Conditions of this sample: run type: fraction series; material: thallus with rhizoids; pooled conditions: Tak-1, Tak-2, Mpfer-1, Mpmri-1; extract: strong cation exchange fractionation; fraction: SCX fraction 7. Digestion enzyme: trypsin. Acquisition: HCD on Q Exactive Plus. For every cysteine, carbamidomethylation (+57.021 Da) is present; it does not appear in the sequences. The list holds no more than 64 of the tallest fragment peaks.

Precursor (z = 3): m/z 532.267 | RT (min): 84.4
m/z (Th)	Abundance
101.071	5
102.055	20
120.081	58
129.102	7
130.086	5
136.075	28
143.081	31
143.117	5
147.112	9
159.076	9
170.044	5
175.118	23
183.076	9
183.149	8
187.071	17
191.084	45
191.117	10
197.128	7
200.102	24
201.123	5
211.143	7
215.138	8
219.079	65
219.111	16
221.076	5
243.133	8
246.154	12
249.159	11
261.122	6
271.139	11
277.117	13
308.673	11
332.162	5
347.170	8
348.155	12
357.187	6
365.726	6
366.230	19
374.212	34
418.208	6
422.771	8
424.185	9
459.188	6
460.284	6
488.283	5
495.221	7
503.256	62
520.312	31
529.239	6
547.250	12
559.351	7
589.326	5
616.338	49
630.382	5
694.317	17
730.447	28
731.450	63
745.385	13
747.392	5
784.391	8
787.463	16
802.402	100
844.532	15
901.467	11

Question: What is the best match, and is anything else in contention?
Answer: AQAFEFVGELEQAR - 0.99

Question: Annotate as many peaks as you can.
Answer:
175.118 y1
246.154 y2
374.212 y3
503.256 y4
616.338 y5
308.673 y5^2
745.385 y6
802.402 y7
901.467 y8
200.102 b2
271.139 b3
418.208 b4
547.250 b5
694.317 b6
357.187 y3-17
784.391 y7-18
183.076 b2-17
529.239 b5-18
159.076 GE-28 internal
187.071 GE internal
191.117 AF-28 internal
215.138 EL-28 internal
219.111 AF internal
243.133 EL internal
277.117 FE internal
347.170 QAF internal
348.155 AFE internal
424.185 FEF internal
495.221 AFEF internal
101.071 imm Q
102.055 imm E
120.081 imm F

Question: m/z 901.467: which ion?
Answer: mz=901.467; ion=y8; description=the last 8 residues (VGELEQAR), charge 1+

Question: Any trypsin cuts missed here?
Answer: No, none.

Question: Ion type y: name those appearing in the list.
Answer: y1, y2, y3, y4, y5, y6, y7 and y8.

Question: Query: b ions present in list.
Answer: b2, b3, b4, b5 and b6.